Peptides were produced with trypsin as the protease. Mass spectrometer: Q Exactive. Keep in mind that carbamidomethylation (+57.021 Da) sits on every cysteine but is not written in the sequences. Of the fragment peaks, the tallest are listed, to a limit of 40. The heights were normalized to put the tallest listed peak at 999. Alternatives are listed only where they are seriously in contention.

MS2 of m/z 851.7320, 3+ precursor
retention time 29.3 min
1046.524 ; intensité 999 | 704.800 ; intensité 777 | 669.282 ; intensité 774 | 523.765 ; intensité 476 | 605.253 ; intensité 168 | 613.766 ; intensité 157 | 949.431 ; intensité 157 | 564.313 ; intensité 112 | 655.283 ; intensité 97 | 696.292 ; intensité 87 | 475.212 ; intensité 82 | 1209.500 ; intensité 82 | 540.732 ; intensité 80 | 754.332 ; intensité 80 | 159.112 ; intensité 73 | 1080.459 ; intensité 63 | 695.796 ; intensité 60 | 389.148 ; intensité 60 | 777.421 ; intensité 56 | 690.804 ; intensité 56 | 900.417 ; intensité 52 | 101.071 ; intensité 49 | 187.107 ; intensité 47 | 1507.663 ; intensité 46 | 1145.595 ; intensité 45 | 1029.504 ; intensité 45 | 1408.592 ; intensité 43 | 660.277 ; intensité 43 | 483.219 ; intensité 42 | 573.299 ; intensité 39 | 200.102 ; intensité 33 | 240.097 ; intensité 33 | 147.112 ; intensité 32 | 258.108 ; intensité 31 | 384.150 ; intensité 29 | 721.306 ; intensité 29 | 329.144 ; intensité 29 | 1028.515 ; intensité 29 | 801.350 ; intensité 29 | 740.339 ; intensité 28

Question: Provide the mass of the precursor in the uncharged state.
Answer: (m/z − 1.00728) × 3 = 2552.174 Da.

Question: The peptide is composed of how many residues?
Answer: Its length is 23 residues.

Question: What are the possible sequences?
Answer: SVEMHHEVMEQAVPGDNVGFNVK (high)

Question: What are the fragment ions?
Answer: immonium Q 101.071; y(1) 147.112; a(2) 159.112; b(2) 187.107; int(QA) 200.102; int(EQ-18) 240.097; int(EQ) 258.108; int(EQA) 329.144; int(PGDN) 384.150; int(MEQ) 389.148; b(8)(2+) 475.212; int(PGDNV) 483.219; y(10)(2+) 523.765; b(9)(2+) 540.732; y(5) 564.313; y(11)(2+) 573.299; b(10)(2+) 605.253; b(11)-18(2+) 660.277; b(11)(2+) 669.282; b(12)-18(2+) 695.796; b(12)-17(2+) 696.292; b(12)(2+) 704.800; b(6) 721.306; b(13)(2+) 754.332; y(7) 777.421; y(10)-18 1028.515; y(10)-17 1029.504; y(10) 1046.524; b(9) 1080.459; y(11) 1145.595; b(10) 1209.500; b(12) 1408.592; b(13) 1507.663